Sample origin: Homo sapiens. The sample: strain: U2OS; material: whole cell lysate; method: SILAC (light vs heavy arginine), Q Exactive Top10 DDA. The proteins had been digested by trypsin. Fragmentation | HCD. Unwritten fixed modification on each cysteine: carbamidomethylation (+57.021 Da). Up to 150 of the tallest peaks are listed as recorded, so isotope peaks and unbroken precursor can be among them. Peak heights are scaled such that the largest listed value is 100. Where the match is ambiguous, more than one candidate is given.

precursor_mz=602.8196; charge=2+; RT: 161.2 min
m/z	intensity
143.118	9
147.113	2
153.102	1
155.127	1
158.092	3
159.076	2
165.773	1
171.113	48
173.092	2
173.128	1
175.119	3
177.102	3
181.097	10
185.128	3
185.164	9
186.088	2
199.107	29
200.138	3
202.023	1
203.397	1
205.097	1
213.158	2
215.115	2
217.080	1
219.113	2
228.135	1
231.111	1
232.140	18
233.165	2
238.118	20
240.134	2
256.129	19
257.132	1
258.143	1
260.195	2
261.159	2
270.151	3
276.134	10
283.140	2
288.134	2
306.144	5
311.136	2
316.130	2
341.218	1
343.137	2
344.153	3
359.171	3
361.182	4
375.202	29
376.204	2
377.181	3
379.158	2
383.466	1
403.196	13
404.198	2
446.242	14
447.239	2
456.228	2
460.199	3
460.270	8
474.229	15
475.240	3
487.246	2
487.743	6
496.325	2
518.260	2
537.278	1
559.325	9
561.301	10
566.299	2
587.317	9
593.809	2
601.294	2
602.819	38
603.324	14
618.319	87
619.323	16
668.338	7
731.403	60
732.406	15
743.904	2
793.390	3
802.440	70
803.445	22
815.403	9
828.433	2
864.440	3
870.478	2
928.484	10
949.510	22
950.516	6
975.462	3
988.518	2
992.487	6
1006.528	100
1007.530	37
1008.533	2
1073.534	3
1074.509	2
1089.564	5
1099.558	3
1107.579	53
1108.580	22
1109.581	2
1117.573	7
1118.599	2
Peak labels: 175.119 y(1) +R | 232.140 y(2) +G | 361.182 y(3) +E | 561.301 y(5) +SI | 618.319 y(6) +G | 731.403 y(7) +L | 802.440 y(8) +A | 949.510 y(9) +F | 1006.528 y(10) +G | 1107.579 y(11) +T | 199.107 b(2) +PT | 256.129 b(3) +G | 403.196 b(4) +F | 474.229 b(5) +A | 587.317 b(6) +L | 158.092 y(1)-NH3 | 215.115 y(2)-NH3 | 344.153 y(3)-NH3 | 988.518 y(10)-H2O | 1089.564 y(11)-H2O | 181.097 b(2)-H2O | 238.118 b(3)-H2O | 456.228 b(5)-H2O | 171.113 a(2) | 228.135 a(3) | 375.202 a(4) | 446.242 a(5) | 559.325 a(6) | 593.809 prec-H2O^2 | 602.819 prec^2 | 159.076 internal-TG | 177.102 internal-GF-CO | 185.128 internal-AL | 205.097 internal-GF | 219.113 internal-FA | 240.134 internal-LGS-H2O | 258.143 internal-LGS | 276.134 internal-GFA | 288.134 internal-TGF-H2O | 306.144 internal-TGF | 377.181 internal-TGFA | 257.132 b(3) isotope | 376.204 a(4) isotope | 404.198 b(4) isotope | 603.324 prec^2 isotope | 619.323 y(6) isotope | 732.406 y(7) isotope | 803.445 y(8) isotope | 950.516 y(9) isotope | 1007.530 y(10) isotope | 1008.533 y(10) 2nd isotope | 1108.580 y(11) isotope | 1109.581 y(11) 2nd isotope
Candidate: PTGFALGSIEGR
How sure: secure, 99%
Modifications: none
Calculated monoisotopic mass: 1203.6248 Da
Precursor mass error: -0.1 ppm
Protein match: mRNA export factor RAE1 (RAE1, P78406)
Location: 228-239
Organism: Homo sapiens
Measured neutral mass: 1203.625 Da
Order not shown by the fragments: S8-I9